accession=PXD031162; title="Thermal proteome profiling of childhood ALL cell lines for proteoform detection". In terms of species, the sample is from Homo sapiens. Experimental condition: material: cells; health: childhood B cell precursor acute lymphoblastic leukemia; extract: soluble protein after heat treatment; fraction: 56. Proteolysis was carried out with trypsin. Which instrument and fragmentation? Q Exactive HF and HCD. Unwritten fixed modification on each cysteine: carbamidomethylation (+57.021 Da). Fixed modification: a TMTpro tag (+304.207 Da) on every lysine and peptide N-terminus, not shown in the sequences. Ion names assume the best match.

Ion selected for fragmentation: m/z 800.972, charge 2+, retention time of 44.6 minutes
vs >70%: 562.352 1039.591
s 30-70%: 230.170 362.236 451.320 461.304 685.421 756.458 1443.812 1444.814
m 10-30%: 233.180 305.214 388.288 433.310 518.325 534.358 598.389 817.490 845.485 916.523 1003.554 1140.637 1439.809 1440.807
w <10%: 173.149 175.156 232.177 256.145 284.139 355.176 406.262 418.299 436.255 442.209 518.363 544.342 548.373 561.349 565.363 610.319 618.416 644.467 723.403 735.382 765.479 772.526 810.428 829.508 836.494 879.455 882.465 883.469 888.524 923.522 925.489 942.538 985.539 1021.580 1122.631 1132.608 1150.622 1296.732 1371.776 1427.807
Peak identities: y1 at 451.320 | y2 at 598.389 | y3 at 685.421 | y4 at 756.458 | y5 at 942.538 | y6 at 1039.591 | y7 at 1140.637 | b1 at 362.236 | b2 at 461.304 | b3 at 562.352 | b5 at 845.485 | b6 at 916.523 | b7 at 1003.554 | b8 at 1150.622 | y6-H2O at 1021.580 | y7-H2O at 1122.631 | b3-H2O at 544.342 | b7-H2O at 985.539 | b8-H2O at 1132.608 | a2 at 433.310 | a3 at 534.358 | a5 at 817.490 | a6 at 888.524 | int(PW-CO) at 256.145 | int(PW) at 284.139 | int(PWA) at 355.176 | int(PWAS) at 442.209 | tag ion at 305.214
Rank 1: GVTPWASFK, high, 99%
Elemental formula: C64[13C]14H119N13[15N]4O18
Cleavages seen: 8 of 8
Termini: one end was not made by the enzyme
Stretches of unproven order: none